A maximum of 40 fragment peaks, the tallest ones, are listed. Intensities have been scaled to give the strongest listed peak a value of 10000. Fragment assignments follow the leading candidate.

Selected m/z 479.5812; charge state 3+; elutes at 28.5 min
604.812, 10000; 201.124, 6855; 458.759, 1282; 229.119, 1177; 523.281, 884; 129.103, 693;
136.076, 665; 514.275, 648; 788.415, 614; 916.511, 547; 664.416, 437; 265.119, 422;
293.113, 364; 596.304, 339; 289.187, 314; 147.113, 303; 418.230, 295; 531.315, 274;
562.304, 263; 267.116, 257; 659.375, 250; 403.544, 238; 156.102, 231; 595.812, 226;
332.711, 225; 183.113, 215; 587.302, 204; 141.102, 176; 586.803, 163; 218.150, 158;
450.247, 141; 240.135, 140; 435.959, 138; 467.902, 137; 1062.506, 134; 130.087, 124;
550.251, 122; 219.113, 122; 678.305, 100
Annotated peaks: y1 +K = 147.11 | y2 +A = 218.15 | y3 +A = 289.19 | y4 +E = 418.23 | y5 +L = 531.32 | y6 +Q = 659.38 | y7 +Q(deam) = 788.42 | y8 +K = 916.51 | y8 2+ = 458.76 | y9 2+ +E = 523.28 | y10 2+ +Y = 604.81 | y10 3+ = 403.54 | b2 +DI = 229.12 | y1-H2O = 129.10 | y1-NH3 = 130.09 | y8-NH3 2+ = 450.25 | y9-H2O 2+ = 514.28 | y10-H2O 2+ = 595.81 | y10-NH3 2+ = 596.30 | a2 = 201.12 | internal YE-CO = 265.12 | internal YE = 293.11 | internal YEKQ(deam) = 550.25 | imm. Y = 136.08
Suggested sequence: DIYEKQ(deam)QLEAAK (95%); alternatively DIYEKQQ(deam)LEAAK (5%)
PTMs: deamidation on Q6
Chemical formula: C63H101N15O23
Monoisotopic mass: 1435.7195 Da
Precursor error: +1.6 ppm
Backbone bonds with an ion: 10 of 11
Protein's organism: Homo sapiens
Measured neutral mass: 1435.722 Da
Order not shown by the fragments: D1-I2

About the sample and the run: The specimen is from Homo sapiens. The digest was prepared with trypsin. The fragmentation method was HCD.